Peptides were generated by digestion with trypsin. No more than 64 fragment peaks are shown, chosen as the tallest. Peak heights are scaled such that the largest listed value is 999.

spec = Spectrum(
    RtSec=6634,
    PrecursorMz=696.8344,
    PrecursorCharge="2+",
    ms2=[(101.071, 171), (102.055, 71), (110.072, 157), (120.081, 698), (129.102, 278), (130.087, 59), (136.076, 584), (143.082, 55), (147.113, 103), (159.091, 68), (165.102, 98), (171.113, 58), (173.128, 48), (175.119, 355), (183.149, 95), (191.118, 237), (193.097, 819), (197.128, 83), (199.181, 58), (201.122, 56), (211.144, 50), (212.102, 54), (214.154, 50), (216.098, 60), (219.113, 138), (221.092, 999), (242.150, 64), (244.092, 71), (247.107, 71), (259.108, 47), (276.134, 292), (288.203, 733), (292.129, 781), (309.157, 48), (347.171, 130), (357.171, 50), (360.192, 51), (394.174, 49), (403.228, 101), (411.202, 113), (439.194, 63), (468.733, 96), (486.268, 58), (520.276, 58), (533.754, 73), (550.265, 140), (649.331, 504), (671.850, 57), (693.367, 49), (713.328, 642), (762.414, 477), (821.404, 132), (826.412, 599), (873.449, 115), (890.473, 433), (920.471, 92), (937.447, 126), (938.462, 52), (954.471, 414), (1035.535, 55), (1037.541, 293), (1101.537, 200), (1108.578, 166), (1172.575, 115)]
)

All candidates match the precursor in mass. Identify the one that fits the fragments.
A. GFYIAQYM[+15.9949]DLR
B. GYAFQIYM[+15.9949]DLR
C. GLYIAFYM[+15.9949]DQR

Answer B: GYAFQIYM[+15.9949]DLR.

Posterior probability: 99%
Peak labels: 101.071 imm Q; 120.081 imm F; 136.076 imm Y; 175.119 y1; 191.118 internal-AF-CO; 193.097 a2; 214.154 internal-QI-CO; 219.113 internal-AF; 221.092 b2; 242.150 internal-QI; 276.134 internal-FQ; 288.203 y2; 292.129 b3; 347.171 internal-AFQ; 357.171 y5^2; 403.228 y3; 411.202 a4; 439.194 b4; 468.733 y7-H2O^2; 486.268 y4-CH4SO; 550.265 y4; 649.331 y5-CH4SO; 713.328 y5; 762.414 y6-CH4SO; 826.412 y6; 890.473 y7-CH4SO; 937.447 y7-NH3; 954.471 y7; 1037.541 y8-CH4SO; 1101.537 y8; 1108.578 y9-CH4SO; 1172.575 y9